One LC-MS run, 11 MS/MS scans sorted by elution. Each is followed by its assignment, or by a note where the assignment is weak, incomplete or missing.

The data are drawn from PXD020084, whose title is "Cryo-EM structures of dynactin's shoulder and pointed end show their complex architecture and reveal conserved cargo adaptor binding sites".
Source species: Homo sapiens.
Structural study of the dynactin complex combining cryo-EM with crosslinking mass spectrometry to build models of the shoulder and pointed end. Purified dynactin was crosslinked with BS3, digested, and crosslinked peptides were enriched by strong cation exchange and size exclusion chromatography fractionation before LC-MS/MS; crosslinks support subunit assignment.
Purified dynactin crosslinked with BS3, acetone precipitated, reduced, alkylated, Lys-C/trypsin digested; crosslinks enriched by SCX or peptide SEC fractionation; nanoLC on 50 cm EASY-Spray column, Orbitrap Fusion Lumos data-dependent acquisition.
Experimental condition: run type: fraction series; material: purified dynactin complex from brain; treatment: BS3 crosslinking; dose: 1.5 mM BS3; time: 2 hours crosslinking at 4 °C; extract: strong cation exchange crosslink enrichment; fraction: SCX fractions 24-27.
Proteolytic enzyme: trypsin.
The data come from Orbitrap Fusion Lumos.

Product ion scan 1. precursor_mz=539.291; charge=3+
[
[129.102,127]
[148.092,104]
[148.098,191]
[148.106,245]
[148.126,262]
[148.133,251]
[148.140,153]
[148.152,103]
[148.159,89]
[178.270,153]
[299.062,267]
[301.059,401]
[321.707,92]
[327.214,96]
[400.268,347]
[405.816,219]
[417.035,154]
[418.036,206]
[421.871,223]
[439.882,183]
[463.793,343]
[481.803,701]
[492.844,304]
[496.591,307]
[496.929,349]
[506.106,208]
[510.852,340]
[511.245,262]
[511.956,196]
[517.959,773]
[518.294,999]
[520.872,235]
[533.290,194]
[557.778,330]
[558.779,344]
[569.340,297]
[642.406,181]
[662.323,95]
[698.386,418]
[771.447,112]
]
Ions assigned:
400.268	y3
642.406	y5
321.707	y5++
771.447	y6
327.214	b3
569.340	b5
698.386	b6
129.102	y1-H2O
517.959	p-CH4SO+++
533.290	p-H2O+++
518.294	p-CH4SO+++ isotope
Peptide: RVALEEM(+15.99)ENKPRK 99%
Monoisotopic mass: 1614.8512 Da
Explained intensity: 33%
Order not fixed by the main ion series: R1-A3, L4-E5, N9-K10, P11-K13

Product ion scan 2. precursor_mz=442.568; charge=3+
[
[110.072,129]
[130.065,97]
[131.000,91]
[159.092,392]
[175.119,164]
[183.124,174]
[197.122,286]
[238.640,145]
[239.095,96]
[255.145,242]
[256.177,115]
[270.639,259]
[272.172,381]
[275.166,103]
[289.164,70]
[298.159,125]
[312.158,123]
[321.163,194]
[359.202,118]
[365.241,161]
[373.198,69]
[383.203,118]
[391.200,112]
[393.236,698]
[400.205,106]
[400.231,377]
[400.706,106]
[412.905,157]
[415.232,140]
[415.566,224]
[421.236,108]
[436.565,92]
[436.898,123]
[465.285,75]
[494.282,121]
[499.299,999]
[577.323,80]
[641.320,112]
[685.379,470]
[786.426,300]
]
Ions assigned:
175.119	y1
272.172	y2
400.231	y3
499.299	y4
685.379	y5
786.426	y6
256.177	b2
393.236	b3
197.122	b3++
270.639	b4++
641.320	b5
321.163	b5++
255.145	y2-NH3
383.203	y3-NH3
577.323	b5-CH4SO
312.158	b5-H2O++
365.241	a3
421.236	p-CH4SO+++
436.565	p-H2O+++
110.072	imm. H
159.092	imm. W
436.898	p-H2O+++ isotope
Peptide: RVHM(+15.99)TWVQPR 99%
Monoisotopic mass: 1324.6823 Da
Explained intensity: 74%
Order not fixed by the main ion series: R1-V2

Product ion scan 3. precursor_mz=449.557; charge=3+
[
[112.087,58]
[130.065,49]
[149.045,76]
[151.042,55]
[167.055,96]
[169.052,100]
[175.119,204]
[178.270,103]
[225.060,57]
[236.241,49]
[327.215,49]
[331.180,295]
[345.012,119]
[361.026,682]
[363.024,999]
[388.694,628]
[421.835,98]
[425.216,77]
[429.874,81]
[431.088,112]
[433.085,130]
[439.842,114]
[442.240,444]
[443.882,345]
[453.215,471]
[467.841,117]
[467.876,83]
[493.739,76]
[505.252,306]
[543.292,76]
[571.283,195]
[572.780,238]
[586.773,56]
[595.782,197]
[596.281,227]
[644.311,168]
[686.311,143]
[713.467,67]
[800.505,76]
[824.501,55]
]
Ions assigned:
175.119	y1
505.252	y4
331.180	y5++
388.694	y6++
453.215	y7++
595.782	y10++
327.215	b3
442.240	b4
571.283	b5
686.311	b6
493.739	b9++
586.773	b10++
425.216	b4-NH3
543.292	a5
443.882	p-NH3+++
112.087	imm. R-NH3
596.281	y10++ isotope
Peptide: RGLDEDRGSWR 99%
Monoisotopic mass: 1345.6487 Da
Explained intensity: 51%
Order not fixed by the main ion series: G2-L3, G8-S9

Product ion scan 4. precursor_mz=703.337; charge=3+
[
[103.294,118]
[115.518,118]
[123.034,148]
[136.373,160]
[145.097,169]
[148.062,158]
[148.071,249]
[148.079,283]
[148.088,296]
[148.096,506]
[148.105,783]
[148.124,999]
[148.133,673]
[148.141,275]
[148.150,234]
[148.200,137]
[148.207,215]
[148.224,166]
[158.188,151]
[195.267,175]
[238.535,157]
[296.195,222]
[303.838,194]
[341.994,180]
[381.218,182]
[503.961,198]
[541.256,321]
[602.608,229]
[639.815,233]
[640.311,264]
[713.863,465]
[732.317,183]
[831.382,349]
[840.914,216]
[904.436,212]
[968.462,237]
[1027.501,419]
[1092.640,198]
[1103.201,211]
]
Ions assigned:
732.317	y5
831.382	y6
1027.501	y8
713.863	y11++
904.436	y14++
968.462	y15++
541.256	b9++
145.097	a2
296.195	internal PVV
Peptide: TAQEHDKRDPVVAYYC(+57.02)R 90%
Monoisotopic mass: 2106.9905 Da
Explained intensity: 24%
Order not fixed by the main ion series: T1-A2, E4-D6, K7-D9, P10-V11, A13-R17

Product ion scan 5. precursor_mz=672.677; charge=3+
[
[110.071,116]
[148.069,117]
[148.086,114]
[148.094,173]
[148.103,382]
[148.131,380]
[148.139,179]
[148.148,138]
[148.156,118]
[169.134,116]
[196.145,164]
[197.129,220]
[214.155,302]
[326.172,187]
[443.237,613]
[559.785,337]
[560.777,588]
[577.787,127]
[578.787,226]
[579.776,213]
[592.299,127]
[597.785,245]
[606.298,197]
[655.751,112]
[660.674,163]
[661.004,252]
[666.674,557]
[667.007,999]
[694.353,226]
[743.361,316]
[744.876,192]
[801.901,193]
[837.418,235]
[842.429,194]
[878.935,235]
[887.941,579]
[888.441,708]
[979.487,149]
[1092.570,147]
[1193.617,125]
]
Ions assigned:
443.237	y4
606.298	y5
743.361	y6
842.429	y7
979.487	y8
1092.570	y9
1193.617	y10
694.353	y12++
744.876	y13++
801.901	y14++
837.418	y15++
887.941	y16++
592.299	y16+++
878.935	y16-H2O++
326.172	b3-NH3
214.155	a2
666.674	p-H2O+++
667.007	p-NH3+++
110.071	imm. H
888.441	y16++ isotope
Peptide: QLTANTGHTIHVHYPGNR 99%
Monoisotopic mass: 2015.0086 Da
Explained intensity: 59%
Order not fixed by the main ion series: Q1-L2, G7-H8, P15-R18

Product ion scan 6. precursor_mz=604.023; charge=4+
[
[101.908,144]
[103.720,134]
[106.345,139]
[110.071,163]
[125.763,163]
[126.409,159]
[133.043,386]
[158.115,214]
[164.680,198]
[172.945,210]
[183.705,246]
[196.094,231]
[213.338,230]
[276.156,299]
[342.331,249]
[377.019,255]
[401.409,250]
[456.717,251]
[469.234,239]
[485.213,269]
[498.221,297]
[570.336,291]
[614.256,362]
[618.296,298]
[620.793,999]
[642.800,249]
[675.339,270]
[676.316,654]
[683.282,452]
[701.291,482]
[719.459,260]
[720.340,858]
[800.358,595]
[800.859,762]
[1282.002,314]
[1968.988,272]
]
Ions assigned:
276.156	y2
196.094	y3++
620.793	y10++
720.340	y12++
800.358	y13++
485.213	b4
614.256	b5
701.291	b6
683.282	b6-H2O
110.071	imm. H
133.043	imm. C(cam)
800.859	y13++ isotope
Peptide: HAEFESLC(+57.02)AQYSADKREDEK 90%
Monoisotopic mass: 2412.0652 Da
Explained intensity: 49%
Order not fixed by the main ion series: H1-F4, A9-Q10, Y11-E17, E19-K20

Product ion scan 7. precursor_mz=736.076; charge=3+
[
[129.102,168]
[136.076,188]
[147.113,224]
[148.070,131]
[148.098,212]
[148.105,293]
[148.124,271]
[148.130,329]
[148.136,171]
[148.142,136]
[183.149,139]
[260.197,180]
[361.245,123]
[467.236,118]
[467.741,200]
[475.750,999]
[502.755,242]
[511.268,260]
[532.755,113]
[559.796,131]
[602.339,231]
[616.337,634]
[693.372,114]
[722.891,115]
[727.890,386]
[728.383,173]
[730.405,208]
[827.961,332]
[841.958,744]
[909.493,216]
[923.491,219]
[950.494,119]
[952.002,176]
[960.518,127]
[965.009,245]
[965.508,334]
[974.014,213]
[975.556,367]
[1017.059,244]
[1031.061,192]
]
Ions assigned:
147.113	y1
260.197	y2
361.245	y3
975.556	y9
950.494	b8
475.750	b8++
511.268	b9++
559.796	b10++
616.337	b11++
693.372	b13++
841.958	b16++
923.491	b17++
974.014	b18++
129.102	y1-H2O
148.105	b2-H2O++
467.236	b8-NH3++
502.755	b9-NH3++
727.890	b14-H2O++
728.383	b14-NH3++
965.009	b18-H2O++
965.508	b18-NH3++
730.405	p-NH3+++
136.076	imm. Y
Peptide: RRGHVTQDAPIPGSPLYTIK 90%
Monoisotopic mass: 2205.2018 Da
Explained intensity: 67%
Order not fixed by the main ion series: R1-D8, P12-G13, S14-L16

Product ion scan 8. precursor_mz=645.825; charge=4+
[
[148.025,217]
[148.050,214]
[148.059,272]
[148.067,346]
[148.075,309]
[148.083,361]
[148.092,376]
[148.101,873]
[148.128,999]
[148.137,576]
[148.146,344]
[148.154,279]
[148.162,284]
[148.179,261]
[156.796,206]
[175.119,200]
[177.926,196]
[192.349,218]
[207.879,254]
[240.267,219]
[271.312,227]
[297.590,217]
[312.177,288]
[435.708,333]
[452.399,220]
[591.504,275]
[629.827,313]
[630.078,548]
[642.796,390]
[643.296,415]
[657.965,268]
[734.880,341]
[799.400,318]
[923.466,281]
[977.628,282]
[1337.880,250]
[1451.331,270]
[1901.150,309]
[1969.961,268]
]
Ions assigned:
175.119	y1
312.177	y2
923.466	y8
734.880	y13++
799.400	y14++
435.708	b8++
642.796	b12++
629.827	p-CH4SO++++
630.078	p-CH4SO++++ isotope
643.296	b12++ isotope
Peptide: HMRVM(+15.99)AGALEGDLFIGPKAEEHR 45%; else HM(+15.99)RVMAGALEGDLFIGPKAEEHR 45%

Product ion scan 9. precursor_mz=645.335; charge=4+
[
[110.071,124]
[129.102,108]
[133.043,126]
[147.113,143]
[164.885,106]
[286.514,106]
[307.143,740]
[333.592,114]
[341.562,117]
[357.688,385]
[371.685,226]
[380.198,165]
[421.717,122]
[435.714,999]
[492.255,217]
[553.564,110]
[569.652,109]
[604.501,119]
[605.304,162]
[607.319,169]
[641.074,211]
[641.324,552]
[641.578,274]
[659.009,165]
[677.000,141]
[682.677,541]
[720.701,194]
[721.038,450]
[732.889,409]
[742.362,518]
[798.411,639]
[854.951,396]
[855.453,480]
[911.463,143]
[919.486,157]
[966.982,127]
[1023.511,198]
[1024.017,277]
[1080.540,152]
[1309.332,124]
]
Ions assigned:
147.113	y1
307.143	y2
732.889	y12++
798.411	y13++
854.951	y14++
605.304	b5
742.362	b6
371.685	b6++
435.714	b7++
492.255	b8++
1023.511	b17++
682.677	b17+++
129.102	y1-H2O
641.074	p-NH3++++
110.071	imm. H
133.043	imm. C(cam)
641.324	p-NH3++++ isotope
641.578	p-NH3++++ 2nd isotope
855.453	y14++ isotope
1024.017	b17++ isotope
Peptide: ADRVYHQLMGHRPQLENLLC(+57.02)K 90%
Monoisotopic mass: 2577.3057 Da
Explained intensity: 69%
Order not fixed by the main ion series: A1-Y5, G10-N17

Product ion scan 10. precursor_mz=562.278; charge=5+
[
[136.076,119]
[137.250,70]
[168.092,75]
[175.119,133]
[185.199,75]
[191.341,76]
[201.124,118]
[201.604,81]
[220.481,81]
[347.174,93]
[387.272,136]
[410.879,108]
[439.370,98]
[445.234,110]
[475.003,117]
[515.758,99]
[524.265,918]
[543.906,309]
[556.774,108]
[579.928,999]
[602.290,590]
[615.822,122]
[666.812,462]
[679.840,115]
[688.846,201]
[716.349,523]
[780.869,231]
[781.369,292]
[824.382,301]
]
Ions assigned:
175.119	y1
387.272	y3
602.290	y9++
666.812	y10++
716.349	y11++
780.869	y12++
824.382	y13++
524.265	b9++
688.846	b12++
679.840	b12-H2O++
201.124	internal LS
136.076	imm. Y
781.369	y12++ isotope
Peptide: RKPNYSSVDLSEVEWEDRDDVLR 90%
Monoisotopic mass: 2806.3522 Da
Explained intensity: 61%
Order not fixed by the main ion series: R1-D9, W15-D20, V21-L22

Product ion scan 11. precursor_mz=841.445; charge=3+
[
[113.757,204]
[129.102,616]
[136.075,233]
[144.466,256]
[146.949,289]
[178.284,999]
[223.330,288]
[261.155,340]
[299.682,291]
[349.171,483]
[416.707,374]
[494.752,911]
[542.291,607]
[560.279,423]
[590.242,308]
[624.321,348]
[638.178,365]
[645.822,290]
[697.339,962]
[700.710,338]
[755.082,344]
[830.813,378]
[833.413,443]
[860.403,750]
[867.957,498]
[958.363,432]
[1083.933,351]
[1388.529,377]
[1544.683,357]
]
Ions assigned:
261.155	y2
560.279	b6
697.339	b7
349.171	b7++
860.403	b8
494.752	b9++
129.102	y1-H2O
542.291	b10-H2O++
136.075	imm. Y
Peptide: SSGRTAHYKLTSTVMLWLQTNK 60%; else something else 40%